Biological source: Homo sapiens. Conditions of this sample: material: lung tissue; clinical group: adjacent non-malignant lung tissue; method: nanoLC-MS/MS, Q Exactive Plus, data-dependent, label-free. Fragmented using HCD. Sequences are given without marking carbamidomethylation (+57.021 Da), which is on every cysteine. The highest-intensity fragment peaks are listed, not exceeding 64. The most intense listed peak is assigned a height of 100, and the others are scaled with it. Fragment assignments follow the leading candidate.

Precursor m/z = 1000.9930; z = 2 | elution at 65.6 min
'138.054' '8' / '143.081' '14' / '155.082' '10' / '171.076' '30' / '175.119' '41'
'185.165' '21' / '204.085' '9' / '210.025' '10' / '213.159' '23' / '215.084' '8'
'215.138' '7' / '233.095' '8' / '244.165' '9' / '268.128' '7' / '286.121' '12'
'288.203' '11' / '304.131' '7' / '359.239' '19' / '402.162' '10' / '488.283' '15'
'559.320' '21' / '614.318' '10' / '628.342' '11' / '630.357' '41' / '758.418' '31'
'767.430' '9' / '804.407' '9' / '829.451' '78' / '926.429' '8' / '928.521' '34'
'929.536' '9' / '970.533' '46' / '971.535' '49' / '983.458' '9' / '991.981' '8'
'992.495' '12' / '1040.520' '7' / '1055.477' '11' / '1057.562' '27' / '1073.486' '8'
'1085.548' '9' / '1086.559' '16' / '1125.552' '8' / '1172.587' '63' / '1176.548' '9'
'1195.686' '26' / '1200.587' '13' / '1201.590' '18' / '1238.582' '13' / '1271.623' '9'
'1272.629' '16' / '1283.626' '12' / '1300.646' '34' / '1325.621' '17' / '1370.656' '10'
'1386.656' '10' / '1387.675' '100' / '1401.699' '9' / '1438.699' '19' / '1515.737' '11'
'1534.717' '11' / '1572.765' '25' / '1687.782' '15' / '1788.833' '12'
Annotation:
- y1+ +R, 175.119
- y2+ +L, 288.203
- y3+ +A, 359.239
- y4+ +E, 488.283
- y5+ +A, 559.320
- y6+ +A, 630.357
- y7+ +Q, 758.418
- y8+ +A, 829.451
- y9+ +V, 928.521
- y10+ +E, 1057.562
- y11+ +D, 1172.587
- y12+ +Q, 1300.646
- y13+ +S, 1387.675
- y14+ +Q, 1515.737
- y15+ +G, 1572.765
- y16+ +D, 1687.782
- y17+ +T, 1788.833
- b2+ +VL, 213.159
- b6+, 614.318
- y12-NH3+, 1283.626
- y13-NH3+, 1370.656
- a2+, 185.165
- AA internal, 143.081
- LT internal, 215.138
- TDGQ internal, 402.162
Proposed sequence: VLTDGQSQDEVAQAAEALR
Match confidence: confident
Modifications: none
Molecular formula: C82H137N25O33
Share of listed intensity explained: 57%
Bonds covered: 17 of 18
Protein: Collagen alpha-6(VI) chain (COL6A6, A6NMZ7)
Taxon: Homo sapiens